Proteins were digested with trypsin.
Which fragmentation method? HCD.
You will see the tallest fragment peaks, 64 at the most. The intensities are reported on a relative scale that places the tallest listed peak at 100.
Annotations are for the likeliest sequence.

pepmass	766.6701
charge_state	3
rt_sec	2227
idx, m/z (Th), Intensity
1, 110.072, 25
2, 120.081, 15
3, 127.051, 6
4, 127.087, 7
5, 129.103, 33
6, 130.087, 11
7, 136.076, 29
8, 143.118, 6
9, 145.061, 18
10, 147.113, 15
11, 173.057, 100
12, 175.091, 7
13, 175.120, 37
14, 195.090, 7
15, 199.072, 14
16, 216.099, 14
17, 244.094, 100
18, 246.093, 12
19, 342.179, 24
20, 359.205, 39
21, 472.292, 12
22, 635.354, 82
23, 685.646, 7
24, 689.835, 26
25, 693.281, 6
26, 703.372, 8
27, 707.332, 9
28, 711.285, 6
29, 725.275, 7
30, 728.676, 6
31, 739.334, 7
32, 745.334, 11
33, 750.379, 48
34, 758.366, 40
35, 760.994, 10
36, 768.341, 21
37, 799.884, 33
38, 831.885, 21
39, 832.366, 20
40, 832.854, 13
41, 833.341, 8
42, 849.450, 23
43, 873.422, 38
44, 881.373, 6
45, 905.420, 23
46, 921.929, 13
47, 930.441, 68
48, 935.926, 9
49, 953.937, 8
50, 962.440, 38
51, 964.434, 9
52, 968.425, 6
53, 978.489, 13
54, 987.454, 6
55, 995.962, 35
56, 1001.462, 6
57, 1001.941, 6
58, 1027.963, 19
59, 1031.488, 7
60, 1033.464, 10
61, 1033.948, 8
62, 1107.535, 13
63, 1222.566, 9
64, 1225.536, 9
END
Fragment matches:
ion	m/z
y1 +R	175.120
y3 +PS	359.205
y4 +L	472.292
y5 +Y	635.354
y6 +D	750.379
y7 +V	849.450
y8 +E	978.489
y9 +E	1107.535
y10 +D	1222.566
y11++ +R	689.835
y12++ +H	758.366
y13++ +M(+15.99)	831.885
y14++ +F	905.420
y15++ +N	962.440
y16++ +M	1027.963
y16+++	685.646
b2 +DG	173.057
b3 +A	244.094
y3-NH3	342.179
y13-CH4SO++	799.884
y14-CH4SO++	873.422
y15-CH4SO++	930.441
y16-CH4SO++	995.962
a2	145.061
a3	216.099
parent-CH4SO+++	745.334
parent-NH3+++	760.994
MN internal	246.093
imm H	110.072
imm F	120.081
imm Y	136.076
Possible identities:
1. DGAMNFM(+15.99)HRDEEVDYLPSR (0.99)
Modified residues: oxidation on M7
Calculated monoisotopic mass: 2296.9841 Da
Precursor mass error: +1.9 ppm
Share of listed intensity explained: 76%
Backbone bonds with an ion: 16 of 18